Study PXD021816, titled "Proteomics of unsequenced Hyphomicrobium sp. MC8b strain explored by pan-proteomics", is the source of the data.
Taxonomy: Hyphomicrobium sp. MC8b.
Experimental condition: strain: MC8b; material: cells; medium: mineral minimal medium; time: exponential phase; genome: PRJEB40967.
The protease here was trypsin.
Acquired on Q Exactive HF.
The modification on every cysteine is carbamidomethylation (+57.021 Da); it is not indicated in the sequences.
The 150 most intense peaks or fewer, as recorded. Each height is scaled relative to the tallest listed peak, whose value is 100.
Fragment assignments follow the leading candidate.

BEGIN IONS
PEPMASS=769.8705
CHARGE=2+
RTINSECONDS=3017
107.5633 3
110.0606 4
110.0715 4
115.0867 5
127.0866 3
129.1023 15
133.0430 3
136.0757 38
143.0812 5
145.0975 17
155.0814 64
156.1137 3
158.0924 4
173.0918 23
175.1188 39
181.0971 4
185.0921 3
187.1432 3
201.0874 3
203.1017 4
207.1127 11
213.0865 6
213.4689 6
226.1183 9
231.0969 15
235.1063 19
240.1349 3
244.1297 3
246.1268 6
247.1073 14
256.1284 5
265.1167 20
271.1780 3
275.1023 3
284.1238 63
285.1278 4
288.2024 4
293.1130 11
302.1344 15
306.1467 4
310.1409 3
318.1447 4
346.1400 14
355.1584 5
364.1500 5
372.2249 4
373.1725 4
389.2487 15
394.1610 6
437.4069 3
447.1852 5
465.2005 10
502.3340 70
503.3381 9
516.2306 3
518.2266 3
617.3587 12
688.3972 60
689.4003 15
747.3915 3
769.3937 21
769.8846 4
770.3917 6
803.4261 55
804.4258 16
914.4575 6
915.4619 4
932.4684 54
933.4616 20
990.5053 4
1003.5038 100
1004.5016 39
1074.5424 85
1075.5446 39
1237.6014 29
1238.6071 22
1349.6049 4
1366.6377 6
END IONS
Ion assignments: none
Match: unidentified